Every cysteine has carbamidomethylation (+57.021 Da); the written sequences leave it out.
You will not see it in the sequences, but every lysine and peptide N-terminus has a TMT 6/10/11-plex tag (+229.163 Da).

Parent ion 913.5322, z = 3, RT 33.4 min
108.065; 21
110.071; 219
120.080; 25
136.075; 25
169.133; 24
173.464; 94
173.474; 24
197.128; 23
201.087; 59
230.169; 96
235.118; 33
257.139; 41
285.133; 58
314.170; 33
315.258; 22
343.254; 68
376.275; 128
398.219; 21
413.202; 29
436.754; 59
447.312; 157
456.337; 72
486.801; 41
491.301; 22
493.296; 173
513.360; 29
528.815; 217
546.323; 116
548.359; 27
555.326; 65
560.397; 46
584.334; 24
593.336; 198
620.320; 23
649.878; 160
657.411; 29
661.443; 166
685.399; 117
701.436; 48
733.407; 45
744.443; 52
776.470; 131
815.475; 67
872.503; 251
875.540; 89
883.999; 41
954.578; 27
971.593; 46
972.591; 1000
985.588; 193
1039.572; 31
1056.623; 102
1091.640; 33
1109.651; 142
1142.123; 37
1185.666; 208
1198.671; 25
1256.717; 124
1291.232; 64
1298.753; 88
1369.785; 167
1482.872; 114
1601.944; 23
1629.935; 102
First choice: LLGSGSAGIAELAIFHPVDTIAK
Chance of being right: 0.99
Molecular formula: C120[13C]8H210N28[15N]2O35 | Share of listed intensity explained: 79% | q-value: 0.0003 | Protein match: Mitochondrial carrier protein (CTHT_0007260, G0RYM9) | Taxon: Chaetomium thermophilum | Stretches of unproven order: S4-G5
Fragment assignments: y7 = 972.59 | b8 = 872.50 | immonium H = 110.07 | b11 = 1185.67 | b9 = 985.59 | b13 = 1369.79 | y4 = 661.44 | y2 = 447.31 | y8 = 1109.65 | y5 = 776.47 | y1 = 376.28 | y9 = 1256.72 | y10^2+ = 685.40 | y8-18^2+ = 546.32 | b14 = 1482.87 | b10 = 1056.62 | b15 = 1629.94 | whole tag = 230.17 | y6 = 875.54 | b12 = 1298.75 | b2 = 456.34 | b1 = 343.25 | b7 = 815.48 | y8^2+ = 555.33 | AE internal = 201.09 | FH internal = 285.13 | b6 = 744.44 | y3 = 560.40 | y7^2+ = 486.80 | FH-28 internal = 257.14 | b16^2+ = 884.00 | y21^2+ = 1142.12 | IAE internal = 314.17 | y8-18 = 1091.64 | HP internal = 235.12 | b19^2+ = 1039.57 | b5 = 657.41 | b3 = 513.36 | PVDT internal = 413.20 | y7-18 = 954.58 | y22^2+ = 1198.67 | immonium F = 120.08 | PV-28 internal = 169.13 | a15 = 1601.94 | PV internal = 197.13 | a1 = 315.26 | IFH internal = 398.22

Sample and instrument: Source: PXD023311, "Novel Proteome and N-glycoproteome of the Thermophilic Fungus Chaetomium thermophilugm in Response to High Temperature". Sample organism: Thermochaetoides thermophila. Conditions of this sample: strain: CGMCC 3.17990; material: mycelium; medium: CCM medium; time: 3 days growth; temperature: 30, 50 and 55 °C mixed in one TMT set; fraction: 18. Proteolytic enzyme: trypsin. Fragmentation was carried out by HCD, with Q Exactive Plus as the instrument.